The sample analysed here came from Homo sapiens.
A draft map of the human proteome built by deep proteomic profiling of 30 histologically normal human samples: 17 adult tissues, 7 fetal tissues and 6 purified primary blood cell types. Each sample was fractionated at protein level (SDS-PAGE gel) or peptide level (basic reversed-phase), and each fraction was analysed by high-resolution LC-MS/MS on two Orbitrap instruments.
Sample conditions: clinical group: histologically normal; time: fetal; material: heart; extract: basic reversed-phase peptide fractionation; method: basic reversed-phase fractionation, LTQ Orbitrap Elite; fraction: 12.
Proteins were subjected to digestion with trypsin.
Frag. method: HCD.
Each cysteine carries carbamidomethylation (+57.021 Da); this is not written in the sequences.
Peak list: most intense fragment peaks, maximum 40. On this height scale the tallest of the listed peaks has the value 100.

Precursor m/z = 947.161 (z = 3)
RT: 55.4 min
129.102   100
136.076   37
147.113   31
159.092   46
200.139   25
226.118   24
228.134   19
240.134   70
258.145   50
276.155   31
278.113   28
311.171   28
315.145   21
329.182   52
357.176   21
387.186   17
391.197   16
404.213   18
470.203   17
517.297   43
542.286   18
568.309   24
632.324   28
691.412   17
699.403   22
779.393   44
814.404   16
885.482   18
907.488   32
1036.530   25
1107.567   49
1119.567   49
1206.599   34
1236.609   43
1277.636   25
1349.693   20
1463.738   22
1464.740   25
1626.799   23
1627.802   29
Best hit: EKAKELWQSIYNLEAEKFDLQEK
Chance of being right: 90%
Alternative assignments: -
Modified residues: none
Molecular formula: C129H199N31O41
Calculated mass: 2838.4440 Da
Intensity explained: 84%
Source protein: Troponin T, cardiac muscle (TNNT2, P45379)
Protein's organism: Homo sapiens
Observed mass: 2838.461 Da
Order not shown by the fragments: E1-K2, K4-L6, Q8-I10
Assigned peaks: 129.10: y1-H2O; 136.08: immonium Y; 147.11: y1; 159.09: immonium W; 200.14: int(KA); 228.13: int(NL); 240.13: b2-H2O; 258.15: b2; 276.16: y2; 278.11: int(YN); 311.17: b3-H2O; 315.15: int(WQ); 329.18: b3; 357.18: int(NLE); 387.19: y3-NH3; 391.20: int(IYN); 404.21: y3; 517.30: y4; 568.31: b5-H2O; 632.32: y5; 699.40: b6; 779.39: y6; 885.48: b7; 907.49: y7; 1036.53: y8; 1107.57: y9; 1236.61: y10; 1349.69: y11; 1463.74: y12; 1464.74: y12 M+1; 1626.80: y13; 1627.80: y13 M+1